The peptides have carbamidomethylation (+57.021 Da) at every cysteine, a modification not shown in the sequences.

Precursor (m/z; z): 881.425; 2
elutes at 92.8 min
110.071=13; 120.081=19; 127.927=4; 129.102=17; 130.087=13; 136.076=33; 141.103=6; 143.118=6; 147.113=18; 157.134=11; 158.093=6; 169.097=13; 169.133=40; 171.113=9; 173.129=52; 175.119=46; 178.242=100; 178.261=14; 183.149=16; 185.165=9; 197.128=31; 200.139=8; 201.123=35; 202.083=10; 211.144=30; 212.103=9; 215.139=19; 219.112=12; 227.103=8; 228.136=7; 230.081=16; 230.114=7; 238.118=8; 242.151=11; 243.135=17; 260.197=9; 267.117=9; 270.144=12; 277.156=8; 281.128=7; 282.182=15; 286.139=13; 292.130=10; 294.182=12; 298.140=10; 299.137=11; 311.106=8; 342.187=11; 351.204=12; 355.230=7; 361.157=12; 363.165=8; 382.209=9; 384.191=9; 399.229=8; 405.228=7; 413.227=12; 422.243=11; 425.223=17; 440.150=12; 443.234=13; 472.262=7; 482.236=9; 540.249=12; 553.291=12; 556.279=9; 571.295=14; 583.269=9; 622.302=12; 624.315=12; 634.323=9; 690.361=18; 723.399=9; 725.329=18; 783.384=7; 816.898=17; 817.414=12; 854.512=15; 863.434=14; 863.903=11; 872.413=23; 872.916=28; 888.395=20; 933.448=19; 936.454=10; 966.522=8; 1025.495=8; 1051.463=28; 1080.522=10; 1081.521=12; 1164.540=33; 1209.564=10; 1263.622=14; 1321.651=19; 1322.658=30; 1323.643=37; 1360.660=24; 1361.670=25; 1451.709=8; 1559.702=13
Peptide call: SISNPVLYYNADMFK 90%
Modified residues: none; Elemental formula: C81H120N18O24S; Neutral mass: 1760.835 Da; Specificity: one end was not made by the enzyme; Residues whose order the peaks leave open: S1-I2, S3-N4, P5-V6, N10-A11
Ion assignments: imm(F) = 120.08, y1-H2O = 129.10, y1-NH3 = 130.09, imm(Y) = 136.08, y1 = 147.11, a2 = 173.13, b2 = 201.12, b3-H2O = 270.14, y2-NH3 = 277.16, y2 = 294.18, internal SNP = 299.14, b4-H2O = 384.19, y3 = 425.22, y4 = 540.25, y6 = 725.33, precursor-NH3 2+ = 872.92, y7 = 888.40, y8 = 1051.46, y9 = 1164.54, y11 = 1360.66, y11 iso1 = 1361.67

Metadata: Material from Moorella thermoacetica ATCC 39073 was analysed. Proteolytic enzyme: trypsin. Fragment spectra were generated by HCD and measured on Orbitrap Fusion Lumos.